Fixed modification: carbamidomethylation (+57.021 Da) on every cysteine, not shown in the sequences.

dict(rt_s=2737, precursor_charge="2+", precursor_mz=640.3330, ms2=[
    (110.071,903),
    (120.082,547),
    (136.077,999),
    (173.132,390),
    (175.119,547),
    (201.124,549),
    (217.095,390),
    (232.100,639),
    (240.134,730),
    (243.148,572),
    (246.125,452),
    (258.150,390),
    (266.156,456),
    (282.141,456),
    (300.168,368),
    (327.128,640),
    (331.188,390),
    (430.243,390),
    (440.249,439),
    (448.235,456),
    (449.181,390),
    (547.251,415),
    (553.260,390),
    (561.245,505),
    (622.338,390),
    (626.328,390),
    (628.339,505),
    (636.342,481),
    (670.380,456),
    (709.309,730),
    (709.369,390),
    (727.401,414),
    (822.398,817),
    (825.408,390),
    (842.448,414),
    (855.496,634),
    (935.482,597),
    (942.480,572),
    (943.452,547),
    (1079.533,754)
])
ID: LSGSLLTCCLR - near certain, 99%
Modified residues: only the fixed ones
Chemical formula: C52H94N16O17S2
Theoretical neutral mass: 1278.6424 Da
Precursor error: +7.0 ppm
Bonds covered: 6 of 10
Precursor neutral mass: 1278.651 Da
Order not fixed by the main ion series: L1-S2, G3-S4, T7-C8, C9-L10
Assignments: 822.398 -> y6; 1079.533 -> y9; 240.134 -> b3-H2O; 709.309 -> y5; 935.482 -> y7; 201.124 -> b2; 175.119 -> y1; 448.235 -> y3; 440.249 -> b5-H2O

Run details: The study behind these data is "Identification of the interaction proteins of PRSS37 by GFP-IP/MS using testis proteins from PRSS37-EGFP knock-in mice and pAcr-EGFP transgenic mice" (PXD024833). Origin (species): Mus musculus. Conditions of this sample: material: testis; genotype: PRSS37-EGFP knock-in heterozygous; extract: anti-GFP immunoprecipitation. Enzyme used for proteolysis: trypsin. The peptides were measured on TripleTOF 5600.